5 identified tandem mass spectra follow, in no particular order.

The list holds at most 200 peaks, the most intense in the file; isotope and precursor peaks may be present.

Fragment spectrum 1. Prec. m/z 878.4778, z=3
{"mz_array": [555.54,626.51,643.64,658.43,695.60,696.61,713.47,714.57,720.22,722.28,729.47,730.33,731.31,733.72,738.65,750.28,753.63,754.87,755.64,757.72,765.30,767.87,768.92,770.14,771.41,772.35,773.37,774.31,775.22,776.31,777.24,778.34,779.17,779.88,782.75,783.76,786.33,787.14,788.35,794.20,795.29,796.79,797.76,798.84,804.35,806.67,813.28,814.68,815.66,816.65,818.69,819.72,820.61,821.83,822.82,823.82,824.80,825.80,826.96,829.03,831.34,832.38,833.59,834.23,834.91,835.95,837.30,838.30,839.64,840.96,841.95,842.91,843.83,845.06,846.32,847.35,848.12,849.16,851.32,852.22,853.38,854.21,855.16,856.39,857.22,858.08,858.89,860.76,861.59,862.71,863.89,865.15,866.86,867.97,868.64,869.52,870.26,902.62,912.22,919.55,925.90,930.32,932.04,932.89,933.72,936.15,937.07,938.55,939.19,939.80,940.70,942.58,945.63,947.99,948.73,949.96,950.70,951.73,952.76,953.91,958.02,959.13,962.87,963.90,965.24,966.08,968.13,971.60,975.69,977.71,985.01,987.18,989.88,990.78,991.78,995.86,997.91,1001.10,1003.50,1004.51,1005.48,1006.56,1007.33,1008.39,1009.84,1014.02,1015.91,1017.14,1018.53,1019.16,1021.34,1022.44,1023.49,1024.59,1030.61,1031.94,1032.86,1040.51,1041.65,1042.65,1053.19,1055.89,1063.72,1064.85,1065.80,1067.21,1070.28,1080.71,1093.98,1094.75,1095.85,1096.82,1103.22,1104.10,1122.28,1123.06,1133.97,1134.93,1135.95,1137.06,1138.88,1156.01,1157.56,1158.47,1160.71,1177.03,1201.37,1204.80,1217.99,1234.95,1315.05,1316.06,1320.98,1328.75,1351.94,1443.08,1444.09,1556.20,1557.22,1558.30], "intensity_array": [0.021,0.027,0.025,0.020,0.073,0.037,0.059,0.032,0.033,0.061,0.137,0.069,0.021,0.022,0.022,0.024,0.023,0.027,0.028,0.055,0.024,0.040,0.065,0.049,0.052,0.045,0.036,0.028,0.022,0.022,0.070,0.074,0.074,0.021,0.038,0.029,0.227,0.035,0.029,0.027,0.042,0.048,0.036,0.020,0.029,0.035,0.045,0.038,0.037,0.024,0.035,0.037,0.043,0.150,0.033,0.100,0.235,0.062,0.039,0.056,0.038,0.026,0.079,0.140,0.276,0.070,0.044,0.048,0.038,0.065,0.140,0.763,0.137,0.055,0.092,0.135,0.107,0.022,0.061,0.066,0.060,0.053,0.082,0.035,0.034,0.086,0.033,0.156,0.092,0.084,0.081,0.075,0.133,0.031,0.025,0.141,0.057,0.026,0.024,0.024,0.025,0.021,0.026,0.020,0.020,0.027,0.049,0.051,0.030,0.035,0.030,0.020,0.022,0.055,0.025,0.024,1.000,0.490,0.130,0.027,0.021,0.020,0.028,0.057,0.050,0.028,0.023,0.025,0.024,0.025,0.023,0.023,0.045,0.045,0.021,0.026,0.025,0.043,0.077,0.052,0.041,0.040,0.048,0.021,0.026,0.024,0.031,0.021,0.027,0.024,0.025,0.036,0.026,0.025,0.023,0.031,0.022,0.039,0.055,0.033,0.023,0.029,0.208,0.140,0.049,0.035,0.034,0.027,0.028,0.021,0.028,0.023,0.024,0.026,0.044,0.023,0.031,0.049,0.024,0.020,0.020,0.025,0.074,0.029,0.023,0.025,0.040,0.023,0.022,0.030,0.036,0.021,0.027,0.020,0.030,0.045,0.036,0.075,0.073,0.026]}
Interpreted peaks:
- 626.51: y6
- 950.70: y10
- 1063.72: y11 +L
- 823.82: b8
- 729.47: b16(2+)
- 786.33: b17(2+) +L
- 842.91: b18(2+) +L
- 951.73: y10 M+1
- 1064.85: y11 M+1
Interpretation: KPGSIINISSTASSGGLLPGGIAYASSK
Confidence: strong, 85%

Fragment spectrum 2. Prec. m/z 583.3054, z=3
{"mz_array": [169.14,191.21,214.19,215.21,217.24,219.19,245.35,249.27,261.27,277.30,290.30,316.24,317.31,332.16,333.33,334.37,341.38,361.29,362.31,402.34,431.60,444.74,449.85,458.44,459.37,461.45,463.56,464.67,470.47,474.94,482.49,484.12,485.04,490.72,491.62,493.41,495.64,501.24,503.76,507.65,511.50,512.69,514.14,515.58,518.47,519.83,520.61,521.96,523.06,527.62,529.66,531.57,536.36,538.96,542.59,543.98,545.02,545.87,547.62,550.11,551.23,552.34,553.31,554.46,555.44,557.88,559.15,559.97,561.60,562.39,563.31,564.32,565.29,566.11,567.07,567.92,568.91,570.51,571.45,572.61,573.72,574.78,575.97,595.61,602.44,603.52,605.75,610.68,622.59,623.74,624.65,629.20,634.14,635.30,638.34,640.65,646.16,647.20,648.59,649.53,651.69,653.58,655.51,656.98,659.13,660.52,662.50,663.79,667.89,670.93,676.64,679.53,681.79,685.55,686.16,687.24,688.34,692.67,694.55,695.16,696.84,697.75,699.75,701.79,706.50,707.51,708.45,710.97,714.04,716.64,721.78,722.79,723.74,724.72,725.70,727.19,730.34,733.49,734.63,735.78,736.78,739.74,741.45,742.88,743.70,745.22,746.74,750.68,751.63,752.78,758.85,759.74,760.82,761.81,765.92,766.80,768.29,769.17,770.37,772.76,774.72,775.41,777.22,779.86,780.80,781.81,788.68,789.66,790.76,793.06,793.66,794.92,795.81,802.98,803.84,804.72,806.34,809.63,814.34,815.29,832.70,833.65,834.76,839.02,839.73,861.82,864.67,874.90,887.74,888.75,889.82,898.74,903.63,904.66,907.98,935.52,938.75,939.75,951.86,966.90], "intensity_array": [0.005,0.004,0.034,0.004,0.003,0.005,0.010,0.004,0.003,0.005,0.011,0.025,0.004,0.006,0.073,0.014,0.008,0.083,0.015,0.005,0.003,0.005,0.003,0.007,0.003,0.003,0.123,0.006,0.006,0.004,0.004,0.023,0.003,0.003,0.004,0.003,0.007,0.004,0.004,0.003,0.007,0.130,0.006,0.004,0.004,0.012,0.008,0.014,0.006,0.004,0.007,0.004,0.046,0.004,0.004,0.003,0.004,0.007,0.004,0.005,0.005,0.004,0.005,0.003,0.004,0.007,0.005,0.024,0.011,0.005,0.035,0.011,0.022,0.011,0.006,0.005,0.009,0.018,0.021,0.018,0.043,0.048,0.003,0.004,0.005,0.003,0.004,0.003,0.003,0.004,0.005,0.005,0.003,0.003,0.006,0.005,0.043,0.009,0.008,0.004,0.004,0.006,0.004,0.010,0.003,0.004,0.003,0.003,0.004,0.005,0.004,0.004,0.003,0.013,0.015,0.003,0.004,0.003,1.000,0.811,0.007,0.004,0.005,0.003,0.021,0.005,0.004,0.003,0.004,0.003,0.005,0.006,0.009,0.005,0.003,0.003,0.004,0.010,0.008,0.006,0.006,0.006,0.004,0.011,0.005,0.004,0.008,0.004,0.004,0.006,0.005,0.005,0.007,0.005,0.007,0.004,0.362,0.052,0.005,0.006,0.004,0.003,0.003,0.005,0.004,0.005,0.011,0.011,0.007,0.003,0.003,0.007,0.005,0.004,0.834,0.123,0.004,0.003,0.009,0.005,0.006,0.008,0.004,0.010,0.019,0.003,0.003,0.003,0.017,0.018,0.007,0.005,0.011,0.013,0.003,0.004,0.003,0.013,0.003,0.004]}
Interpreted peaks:
- 646.16: y12(2+)
- 694.55: y13(2+) +P
- 463.56: y13(3+)
- 768.29: y14(2+) +F
- 512.69: y14(3+)
- 803.84: y15(2+) +A
- 536.36: y15(3+)
- 559.97: y16(3+) +A
- 214.19: b3 +AAA
- 361.29: b4 +F
- 706.50: b7 +PFT
- 563.31: y11-H2O(2+)
- 333.33: a4
- 362.31: b4 M+1
- 707.51: b7 M+1
Interpretation: AAAFPFTGSHIEALTSK
Confidence: strong, 90%

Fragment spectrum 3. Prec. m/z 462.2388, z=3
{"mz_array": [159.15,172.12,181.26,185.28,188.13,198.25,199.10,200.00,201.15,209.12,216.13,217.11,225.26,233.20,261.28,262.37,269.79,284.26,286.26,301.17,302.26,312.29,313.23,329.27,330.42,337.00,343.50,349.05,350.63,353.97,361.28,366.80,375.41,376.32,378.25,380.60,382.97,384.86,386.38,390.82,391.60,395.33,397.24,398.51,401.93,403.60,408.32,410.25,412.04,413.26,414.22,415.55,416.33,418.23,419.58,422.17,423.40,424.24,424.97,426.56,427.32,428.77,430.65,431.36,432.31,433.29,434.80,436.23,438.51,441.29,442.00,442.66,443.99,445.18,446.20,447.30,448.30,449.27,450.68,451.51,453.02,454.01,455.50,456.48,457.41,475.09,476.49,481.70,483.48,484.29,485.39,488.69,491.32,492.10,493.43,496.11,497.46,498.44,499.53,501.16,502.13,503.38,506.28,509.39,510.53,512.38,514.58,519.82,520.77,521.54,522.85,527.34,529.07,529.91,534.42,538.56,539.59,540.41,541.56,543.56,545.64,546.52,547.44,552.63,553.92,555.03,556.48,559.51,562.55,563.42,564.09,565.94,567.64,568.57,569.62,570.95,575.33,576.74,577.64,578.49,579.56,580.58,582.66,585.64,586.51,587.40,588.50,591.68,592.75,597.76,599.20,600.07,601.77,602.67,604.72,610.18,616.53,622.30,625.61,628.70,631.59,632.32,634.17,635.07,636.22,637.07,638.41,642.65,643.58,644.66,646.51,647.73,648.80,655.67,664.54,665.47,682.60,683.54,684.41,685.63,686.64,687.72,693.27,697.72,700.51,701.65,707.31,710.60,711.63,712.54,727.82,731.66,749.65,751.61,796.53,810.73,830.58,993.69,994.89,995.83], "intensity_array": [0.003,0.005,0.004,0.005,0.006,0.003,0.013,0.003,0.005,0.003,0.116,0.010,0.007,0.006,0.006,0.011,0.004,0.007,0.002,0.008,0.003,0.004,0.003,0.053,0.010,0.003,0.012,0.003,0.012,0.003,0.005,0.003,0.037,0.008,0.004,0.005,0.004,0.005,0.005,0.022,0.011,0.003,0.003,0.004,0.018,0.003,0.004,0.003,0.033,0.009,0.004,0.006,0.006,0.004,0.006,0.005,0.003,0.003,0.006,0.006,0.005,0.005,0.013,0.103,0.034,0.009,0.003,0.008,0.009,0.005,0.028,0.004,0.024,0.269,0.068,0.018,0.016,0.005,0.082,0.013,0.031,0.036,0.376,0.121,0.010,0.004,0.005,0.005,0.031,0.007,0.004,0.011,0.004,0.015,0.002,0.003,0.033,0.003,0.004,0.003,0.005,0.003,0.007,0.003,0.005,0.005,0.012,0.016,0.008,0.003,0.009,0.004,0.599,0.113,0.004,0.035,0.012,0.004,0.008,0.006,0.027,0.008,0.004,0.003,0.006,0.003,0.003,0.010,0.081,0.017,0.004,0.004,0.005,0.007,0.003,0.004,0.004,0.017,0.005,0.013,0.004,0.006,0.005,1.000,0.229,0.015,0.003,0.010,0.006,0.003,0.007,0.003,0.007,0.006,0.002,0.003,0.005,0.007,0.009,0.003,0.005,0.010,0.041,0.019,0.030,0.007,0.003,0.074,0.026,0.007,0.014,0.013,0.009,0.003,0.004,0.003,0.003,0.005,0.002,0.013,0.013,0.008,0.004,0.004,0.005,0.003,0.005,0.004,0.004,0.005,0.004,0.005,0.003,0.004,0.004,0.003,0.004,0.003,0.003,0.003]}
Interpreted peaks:
- 375.41: y3 +LSR
- 538.56: y4 +Y
- 412.04: y6(2+) +HF
- 455.50: y7(2+) +S
- 529.07: y8(2+) +F
- 585.64: y9(2+) +I
- 390.82: y9(3+)
- 642.65: y10(2+) +N
- 216.13: b2 +TN
- 329.27: b3 +I
- 562.55: b9(2+)
- 376.32: y3 M+1
- 539.59: y4 M+1
Interpretation: TNIFSHFYLSR
Confidence: very strong, 99%

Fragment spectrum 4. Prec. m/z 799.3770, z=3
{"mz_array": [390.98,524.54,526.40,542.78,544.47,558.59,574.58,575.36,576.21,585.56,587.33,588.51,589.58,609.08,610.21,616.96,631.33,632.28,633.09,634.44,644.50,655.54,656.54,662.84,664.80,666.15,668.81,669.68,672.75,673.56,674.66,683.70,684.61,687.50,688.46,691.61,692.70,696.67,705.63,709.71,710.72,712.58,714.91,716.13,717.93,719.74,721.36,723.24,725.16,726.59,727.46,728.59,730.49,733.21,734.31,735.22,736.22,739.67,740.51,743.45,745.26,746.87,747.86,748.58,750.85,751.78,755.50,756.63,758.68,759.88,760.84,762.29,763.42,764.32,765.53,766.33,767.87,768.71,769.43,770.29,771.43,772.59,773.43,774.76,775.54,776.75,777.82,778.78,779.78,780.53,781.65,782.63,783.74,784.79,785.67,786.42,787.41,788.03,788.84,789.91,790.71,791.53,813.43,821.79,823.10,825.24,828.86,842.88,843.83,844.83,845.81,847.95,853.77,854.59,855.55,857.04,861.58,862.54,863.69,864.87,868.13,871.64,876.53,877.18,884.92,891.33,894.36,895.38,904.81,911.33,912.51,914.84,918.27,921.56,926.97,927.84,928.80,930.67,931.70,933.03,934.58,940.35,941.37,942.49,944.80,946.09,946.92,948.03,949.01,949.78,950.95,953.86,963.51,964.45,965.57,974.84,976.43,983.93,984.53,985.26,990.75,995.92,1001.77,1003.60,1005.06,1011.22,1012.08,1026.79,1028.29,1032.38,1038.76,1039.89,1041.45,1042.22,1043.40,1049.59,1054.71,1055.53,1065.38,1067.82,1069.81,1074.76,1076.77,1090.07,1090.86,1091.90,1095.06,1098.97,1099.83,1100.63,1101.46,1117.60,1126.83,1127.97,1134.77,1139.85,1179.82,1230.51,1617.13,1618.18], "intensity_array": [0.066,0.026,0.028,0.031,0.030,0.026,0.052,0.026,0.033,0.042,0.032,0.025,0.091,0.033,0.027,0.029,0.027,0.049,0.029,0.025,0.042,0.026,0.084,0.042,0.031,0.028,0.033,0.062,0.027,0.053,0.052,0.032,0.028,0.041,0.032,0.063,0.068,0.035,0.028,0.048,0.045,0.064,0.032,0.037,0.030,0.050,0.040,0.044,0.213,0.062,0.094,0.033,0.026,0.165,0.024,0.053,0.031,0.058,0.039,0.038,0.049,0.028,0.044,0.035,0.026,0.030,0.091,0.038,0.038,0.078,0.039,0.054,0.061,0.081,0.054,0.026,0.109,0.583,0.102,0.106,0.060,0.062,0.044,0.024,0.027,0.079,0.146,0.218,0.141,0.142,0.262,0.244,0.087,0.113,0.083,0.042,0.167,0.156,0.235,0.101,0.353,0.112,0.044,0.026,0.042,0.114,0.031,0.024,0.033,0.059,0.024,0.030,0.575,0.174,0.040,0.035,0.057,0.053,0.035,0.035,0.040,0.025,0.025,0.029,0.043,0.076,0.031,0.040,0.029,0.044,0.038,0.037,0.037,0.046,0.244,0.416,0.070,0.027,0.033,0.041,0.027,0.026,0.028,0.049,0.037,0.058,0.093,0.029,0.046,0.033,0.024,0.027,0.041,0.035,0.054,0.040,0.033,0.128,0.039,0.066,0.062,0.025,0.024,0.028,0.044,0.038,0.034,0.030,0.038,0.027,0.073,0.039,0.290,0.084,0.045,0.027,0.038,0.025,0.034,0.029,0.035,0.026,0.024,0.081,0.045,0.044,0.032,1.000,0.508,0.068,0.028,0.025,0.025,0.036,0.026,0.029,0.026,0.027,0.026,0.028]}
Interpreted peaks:
- 780.53: y6
- 725.16: y13(2+)
- 768.71: y14(2+) +S
- 825.24: y15(2+) +L
- 853.77: y16(2+) +G
- 926.97: y17(2+) +M[Oxidation]
- 983.93: y18(2+) +L
- 1041.45: y19(2+) +D
- 1098.97: y20(2+) +D
Interpretation: SIDDLM[Oxidation]GLSGENTGPLPDQHQR
Confidence: very strong, 99%

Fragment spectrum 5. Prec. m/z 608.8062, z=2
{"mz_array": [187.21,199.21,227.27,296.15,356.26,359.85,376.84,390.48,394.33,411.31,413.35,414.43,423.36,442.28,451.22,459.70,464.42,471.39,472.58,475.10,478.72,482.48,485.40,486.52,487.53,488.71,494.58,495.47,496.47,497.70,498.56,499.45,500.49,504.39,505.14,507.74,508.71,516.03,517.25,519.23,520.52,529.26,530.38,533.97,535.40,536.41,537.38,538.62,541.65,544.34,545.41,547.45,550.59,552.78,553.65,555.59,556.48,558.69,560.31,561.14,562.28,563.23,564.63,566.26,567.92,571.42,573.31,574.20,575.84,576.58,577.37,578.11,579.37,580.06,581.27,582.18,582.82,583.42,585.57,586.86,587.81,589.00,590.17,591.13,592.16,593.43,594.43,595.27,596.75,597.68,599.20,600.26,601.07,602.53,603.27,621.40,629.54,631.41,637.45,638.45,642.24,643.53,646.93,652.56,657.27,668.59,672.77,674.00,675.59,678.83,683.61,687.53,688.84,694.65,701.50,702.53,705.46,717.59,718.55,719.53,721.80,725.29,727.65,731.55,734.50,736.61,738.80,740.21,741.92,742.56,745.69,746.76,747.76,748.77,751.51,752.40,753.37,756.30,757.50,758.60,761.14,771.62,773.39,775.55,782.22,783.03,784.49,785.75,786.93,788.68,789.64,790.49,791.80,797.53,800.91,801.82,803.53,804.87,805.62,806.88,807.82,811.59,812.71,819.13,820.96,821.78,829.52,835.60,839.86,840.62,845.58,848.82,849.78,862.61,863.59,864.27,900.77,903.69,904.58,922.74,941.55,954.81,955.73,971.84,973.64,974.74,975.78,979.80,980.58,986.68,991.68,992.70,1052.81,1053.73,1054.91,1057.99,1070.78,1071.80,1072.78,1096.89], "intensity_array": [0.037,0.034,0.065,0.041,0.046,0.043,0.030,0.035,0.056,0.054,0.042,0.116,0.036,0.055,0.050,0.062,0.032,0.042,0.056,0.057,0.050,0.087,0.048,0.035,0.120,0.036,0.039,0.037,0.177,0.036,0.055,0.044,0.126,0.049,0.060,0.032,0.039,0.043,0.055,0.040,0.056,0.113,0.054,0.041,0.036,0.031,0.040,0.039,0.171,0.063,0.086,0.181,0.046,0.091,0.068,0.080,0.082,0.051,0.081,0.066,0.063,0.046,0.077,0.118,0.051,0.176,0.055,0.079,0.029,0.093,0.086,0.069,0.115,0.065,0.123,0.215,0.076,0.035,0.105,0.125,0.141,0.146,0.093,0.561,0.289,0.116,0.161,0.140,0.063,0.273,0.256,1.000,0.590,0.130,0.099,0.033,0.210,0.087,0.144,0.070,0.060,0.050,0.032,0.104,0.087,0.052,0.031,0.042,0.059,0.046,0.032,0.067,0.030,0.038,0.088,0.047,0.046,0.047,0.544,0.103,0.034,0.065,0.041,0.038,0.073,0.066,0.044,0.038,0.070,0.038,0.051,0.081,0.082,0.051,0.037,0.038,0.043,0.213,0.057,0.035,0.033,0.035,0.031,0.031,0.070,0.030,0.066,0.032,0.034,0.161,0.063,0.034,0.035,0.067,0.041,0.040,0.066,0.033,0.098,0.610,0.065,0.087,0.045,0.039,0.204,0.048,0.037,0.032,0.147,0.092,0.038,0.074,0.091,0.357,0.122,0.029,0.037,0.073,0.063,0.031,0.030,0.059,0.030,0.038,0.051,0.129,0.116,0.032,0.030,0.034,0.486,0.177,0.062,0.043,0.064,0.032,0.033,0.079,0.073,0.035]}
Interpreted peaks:
- 414.43: y4
- 529.26: y5 +D
- 701.50: y7 +TA
- 296.15: b3-H2O
- 599.20: b6-H2O
- 530.38: y5 M+1
- 702.53: y7 M+1
Interpretation: ELADSTADPAVK
Confidence: strong, 90%

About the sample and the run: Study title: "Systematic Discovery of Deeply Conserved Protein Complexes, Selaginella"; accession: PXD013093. The sample analysed here came from Selaginella moellendorffii. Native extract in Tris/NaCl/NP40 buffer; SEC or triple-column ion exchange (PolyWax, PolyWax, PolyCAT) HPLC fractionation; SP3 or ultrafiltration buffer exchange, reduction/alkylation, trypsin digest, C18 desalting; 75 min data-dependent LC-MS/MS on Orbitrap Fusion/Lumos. The peptides come from proteins digested with trypsin. Instrument of acquisition: Orbitrap Fusion Lumos. Fragments were measured at unit resolution, so match them within 0.5 m/z.